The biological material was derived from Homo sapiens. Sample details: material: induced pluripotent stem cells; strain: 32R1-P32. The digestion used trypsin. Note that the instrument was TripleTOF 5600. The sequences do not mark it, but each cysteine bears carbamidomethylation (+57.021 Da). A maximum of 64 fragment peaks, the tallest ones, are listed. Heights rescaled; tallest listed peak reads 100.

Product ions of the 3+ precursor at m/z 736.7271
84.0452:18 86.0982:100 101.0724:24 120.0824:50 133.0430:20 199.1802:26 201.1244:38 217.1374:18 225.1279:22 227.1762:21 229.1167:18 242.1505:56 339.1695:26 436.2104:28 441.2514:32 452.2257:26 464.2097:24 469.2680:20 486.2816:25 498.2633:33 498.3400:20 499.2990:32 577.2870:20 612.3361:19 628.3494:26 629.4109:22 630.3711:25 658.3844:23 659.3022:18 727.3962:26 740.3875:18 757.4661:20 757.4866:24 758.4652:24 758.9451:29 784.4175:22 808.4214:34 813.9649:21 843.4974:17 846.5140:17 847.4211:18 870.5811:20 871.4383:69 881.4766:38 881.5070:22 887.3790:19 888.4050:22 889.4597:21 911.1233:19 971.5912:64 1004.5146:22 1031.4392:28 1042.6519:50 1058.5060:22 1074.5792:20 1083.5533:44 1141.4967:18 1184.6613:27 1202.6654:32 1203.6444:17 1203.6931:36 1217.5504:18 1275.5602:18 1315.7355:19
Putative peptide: VLLQMLQWLDSPGVEGGPLR [high]
Mods: none; Theoretical neutral mass: 2207.1773 Da; Mass error: -8.0 ppm; Cleavages seen: 6 of 19; Order not fixed by the main ion series: V1-L9, D10-S11, G16-R20
Labelled peaks: imm E-18 at 84.0452; imm L/I at 86.0982; imm Q at 101.0724; y9^2+ at 441.2514; y5 at 499.2990; y6 at 628.3494; y7 at 727.3962; y8 at 784.4175; y9 at 881.4766; y11 at 1083.5533